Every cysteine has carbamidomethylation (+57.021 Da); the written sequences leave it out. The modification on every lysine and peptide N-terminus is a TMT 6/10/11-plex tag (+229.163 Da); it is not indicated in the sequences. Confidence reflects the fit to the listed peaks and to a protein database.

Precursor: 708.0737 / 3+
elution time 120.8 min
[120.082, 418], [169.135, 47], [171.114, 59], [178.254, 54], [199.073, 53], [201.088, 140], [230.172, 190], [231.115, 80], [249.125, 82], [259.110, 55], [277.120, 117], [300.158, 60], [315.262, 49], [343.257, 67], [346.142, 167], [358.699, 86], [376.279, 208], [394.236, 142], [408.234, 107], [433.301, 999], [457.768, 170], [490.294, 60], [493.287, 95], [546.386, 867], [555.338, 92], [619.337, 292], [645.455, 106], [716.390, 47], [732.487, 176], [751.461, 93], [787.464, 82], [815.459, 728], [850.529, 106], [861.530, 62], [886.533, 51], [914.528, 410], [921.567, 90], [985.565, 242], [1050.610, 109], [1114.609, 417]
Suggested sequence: IM(+15.99)EPVVAEFESVIGK
How sure: confident
PTMs: oxidation on M2; Calculated monoisotopic mass: 2121.1797 Da; Precursor error: +9.2 ppm; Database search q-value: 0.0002; Protein: TRAP dicarboxylate transporter, DctP subunit (Dhaf_1067, B8FZQ3); Position in protein: 331-345; Organism: Desulfitobacterium hafniense; Observed mass: 2121.199 Da; Order not fixed by the main ion series: none
Annotation:
m/z 120.082: imm. F
m/z 171.114: internal-VA
m/z 201.088: internal-AE
m/z 230.172: whole tag
m/z 249.125: internal-EF-28
m/z 259.110: internal-EF-18
m/z 277.120: internal-EF
m/z 300.158: internal-VAE
m/z 315.262: a_1
m/z 343.257: b_1
m/z 376.279: y_1
m/z 433.301: y_2
m/z 490.294: b_2
m/z 546.386: y_3
m/z 555.338: b_3-64
m/z 619.337: b_3
m/z 645.455: y_4
m/z 716.390: b_4
m/z 732.487: y_5
m/z 751.461: b_5-64
m/z 787.464: a_5
m/z 815.459: b_5
m/z 850.529: b_6-64
m/z 861.530: y_6
m/z 886.533: a_6
m/z 914.528: b_6
m/z 921.567: b_7-64
m/z 985.565: b_7
m/z 1050.610: b_8-64
m/z 1114.609: b_8

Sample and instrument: The sample material stems from Desulfitobacterium hafniense DCB-2. Experimental condition: strain: DCB-2; material: cells; extract: OFF-Gel peptide fraction; fraction: 01. The enzyme used for digestion was trypsin. Fragmentation: HCD; instrument: Orbitrap Fusion Lumos.